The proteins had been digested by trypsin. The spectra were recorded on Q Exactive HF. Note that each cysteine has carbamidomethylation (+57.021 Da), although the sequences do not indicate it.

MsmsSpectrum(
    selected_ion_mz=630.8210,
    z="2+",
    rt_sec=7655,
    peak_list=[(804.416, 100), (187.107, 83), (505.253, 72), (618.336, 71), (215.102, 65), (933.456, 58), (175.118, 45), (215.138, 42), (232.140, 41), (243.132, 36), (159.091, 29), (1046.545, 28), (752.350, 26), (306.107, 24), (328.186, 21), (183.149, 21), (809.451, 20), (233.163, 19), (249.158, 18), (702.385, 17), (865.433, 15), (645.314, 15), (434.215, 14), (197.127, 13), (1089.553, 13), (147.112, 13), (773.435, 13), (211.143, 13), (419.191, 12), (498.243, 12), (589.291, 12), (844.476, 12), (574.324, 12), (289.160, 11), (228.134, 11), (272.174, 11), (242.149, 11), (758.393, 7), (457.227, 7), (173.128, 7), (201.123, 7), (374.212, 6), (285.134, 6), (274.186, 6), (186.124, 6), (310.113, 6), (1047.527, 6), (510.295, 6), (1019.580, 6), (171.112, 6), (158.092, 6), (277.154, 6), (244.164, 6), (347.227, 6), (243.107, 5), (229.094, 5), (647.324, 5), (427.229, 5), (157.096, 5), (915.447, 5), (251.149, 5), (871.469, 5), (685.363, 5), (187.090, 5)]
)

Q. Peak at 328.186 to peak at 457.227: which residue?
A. It works out to 129.041, which fits glutamate (E) (residue mass 129.043).

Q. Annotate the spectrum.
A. y1 +R = 175.118, y2 +V = 274.186, y3 +C = 434.215, y4 +A = 505.253, y5 +I = 618.336, y6 +W = 804.416, y7 +E = 933.456, y8 +L = 1046.545, b2 +DV = 215.102, b3 +L = 328.186, b4 +E = 457.227, y1-NH3 = 158.092, y7-H2O = 915.447, a2 = 187.107, LE-CO internal = 215.138, LE internal = 243.132, Imm-W = 159.091

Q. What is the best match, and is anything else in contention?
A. DVLEWIACVR (confidence 0.99)

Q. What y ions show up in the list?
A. y1, y2, y3, y4, y5, y6, y7 and y8.

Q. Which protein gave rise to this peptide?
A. Prolyl endopeptidase (PREP, P48147), residues 336 to 345.

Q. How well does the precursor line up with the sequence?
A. The calculated m/z equals 630.8239; accordingly, the error equals -4.6 ppm.

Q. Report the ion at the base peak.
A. mz=804.416; ion=y6; description=the last 6 residues (WIACVR), charge 1+